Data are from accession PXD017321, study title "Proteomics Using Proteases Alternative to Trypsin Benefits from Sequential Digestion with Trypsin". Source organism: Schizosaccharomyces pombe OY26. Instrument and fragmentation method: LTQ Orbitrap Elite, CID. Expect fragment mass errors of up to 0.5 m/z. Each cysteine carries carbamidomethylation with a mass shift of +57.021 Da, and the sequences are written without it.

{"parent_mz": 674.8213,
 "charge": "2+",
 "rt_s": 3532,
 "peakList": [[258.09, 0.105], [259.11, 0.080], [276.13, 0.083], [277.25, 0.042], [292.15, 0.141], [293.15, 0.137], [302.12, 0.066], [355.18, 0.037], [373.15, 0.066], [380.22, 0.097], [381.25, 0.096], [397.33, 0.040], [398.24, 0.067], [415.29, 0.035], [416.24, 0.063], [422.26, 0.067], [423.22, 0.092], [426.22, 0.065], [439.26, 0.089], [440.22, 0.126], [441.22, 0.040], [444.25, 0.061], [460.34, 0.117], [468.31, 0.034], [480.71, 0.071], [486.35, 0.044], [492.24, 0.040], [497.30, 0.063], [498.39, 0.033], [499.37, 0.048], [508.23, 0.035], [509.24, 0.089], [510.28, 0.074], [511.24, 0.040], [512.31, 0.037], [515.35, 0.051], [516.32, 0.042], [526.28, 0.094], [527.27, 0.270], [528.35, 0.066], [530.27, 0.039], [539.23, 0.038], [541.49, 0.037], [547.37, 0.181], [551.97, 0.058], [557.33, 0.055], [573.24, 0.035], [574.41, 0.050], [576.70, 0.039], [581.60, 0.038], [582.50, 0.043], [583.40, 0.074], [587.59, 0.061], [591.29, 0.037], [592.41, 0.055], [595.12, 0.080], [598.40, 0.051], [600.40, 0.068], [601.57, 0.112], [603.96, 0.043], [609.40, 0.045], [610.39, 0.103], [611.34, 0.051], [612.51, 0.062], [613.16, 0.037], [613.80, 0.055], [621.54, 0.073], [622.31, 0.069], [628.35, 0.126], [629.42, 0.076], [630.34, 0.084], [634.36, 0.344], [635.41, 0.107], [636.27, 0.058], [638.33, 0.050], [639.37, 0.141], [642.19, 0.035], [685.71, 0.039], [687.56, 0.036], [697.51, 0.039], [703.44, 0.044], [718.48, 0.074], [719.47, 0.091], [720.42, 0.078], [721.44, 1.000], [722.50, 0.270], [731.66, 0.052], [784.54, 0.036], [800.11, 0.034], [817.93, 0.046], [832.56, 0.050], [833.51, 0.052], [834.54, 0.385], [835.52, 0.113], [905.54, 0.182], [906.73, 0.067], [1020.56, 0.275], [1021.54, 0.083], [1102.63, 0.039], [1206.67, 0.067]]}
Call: AAN(+0.98)ADALSSSGRVE - firm
Modified residues: deamidation on N3; Chemical formula: C53H89N17O24; Mass error: +1.0 ppm; Share of listed intensity explained: 49%; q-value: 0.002; Protein match: Acid phosphatase (pho1, P08091); Residues: 121-134; Measured neutral mass: 1347.628 Da; Residues the ladder does not order: G11-R12
Labelled peaks: b(3) 258.09 | a(5) 416.24 | b(5)-H2O 426.22 | b(5) 444.25 | y(4) 460.34 | b(6)-H2O 497.30 | b(6) 515.35 | y(5)-NH3 530.27 | y(5) 547.37 | a(7) 600.40 | b(13)²⁺ 601.57 | b(7)-H2O 610.39 | b(7) 628.35 | y(13)-H2O²⁺ 630.34 | y(6) 634.36 | y(6) iso1 635.41 | y(13)²⁺ 639.37 | y(7)-H2O 703.44 | y(7) 721.44 | y(7) iso1 722.50 | y(8) 834.54 | y(8) iso1 835.52 | y(9) 905.54 | y(9) iso1 906.73 | y(10) 1020.56 | y(10) iso1 1021.54 | b(12) 1102.63 | y(12) 1206.67